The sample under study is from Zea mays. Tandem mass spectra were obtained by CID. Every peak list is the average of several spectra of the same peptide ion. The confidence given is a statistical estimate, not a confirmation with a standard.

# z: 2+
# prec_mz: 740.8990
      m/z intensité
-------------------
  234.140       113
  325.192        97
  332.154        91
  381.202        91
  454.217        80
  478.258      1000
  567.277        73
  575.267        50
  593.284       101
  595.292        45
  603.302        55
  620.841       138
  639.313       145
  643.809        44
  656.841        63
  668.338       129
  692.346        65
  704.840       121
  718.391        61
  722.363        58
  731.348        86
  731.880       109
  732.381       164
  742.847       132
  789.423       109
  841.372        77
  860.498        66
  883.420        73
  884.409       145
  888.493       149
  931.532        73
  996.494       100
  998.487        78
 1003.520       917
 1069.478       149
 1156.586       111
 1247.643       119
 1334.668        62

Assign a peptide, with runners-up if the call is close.
1. APRPPAQAVDPFSK (99%)

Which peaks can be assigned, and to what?
ion	m/z
y2	234.14
b3	325.19
int. PFS	332.15
y3	381.20
y4	478.26
y5-H2O	575.27
y5	593.28
y12++	656.84
y6	692.35
b7	718.39
precursor-H2O++	731.88
precursor-NH3++	732.38
b8	789.42
a9	860.50
b9	888.49
b10	1003.52
y11	1156.59
b12	1247.64
b13	1334.67

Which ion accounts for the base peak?
m/z 478.258 is y4: the last 4 residues (PFSK), charge 1+.